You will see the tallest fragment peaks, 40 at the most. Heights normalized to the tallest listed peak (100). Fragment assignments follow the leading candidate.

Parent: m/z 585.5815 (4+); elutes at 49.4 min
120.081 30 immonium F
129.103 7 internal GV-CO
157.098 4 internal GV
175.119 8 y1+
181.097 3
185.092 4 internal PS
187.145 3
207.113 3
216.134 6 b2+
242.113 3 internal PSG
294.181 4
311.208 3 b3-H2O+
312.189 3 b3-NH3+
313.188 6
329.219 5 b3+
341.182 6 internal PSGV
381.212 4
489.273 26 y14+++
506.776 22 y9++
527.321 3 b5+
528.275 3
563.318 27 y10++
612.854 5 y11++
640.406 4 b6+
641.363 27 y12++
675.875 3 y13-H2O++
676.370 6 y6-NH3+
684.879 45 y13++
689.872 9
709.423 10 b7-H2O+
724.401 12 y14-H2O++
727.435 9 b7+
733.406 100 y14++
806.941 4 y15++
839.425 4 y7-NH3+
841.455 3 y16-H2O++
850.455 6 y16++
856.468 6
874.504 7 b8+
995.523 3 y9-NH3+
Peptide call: SKLPTLSFPSGVIGVYGAPHRR (prob. 0.99)
Calculated mass: 2338.2910 Da | Mass error: +2.5 ppm | Explained intensity: 90% | Source protein: Doublecortin domain-containing protein 2B (DCDC2B, A2VCK2) | Observed mass: 2338.297 Da | Order not fixed by the main ion series: S1-K2, P4-T5, G14-R21

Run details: Organism of origin: Homo sapiens. Protease: trypsin. Fragmentation technique: HCD.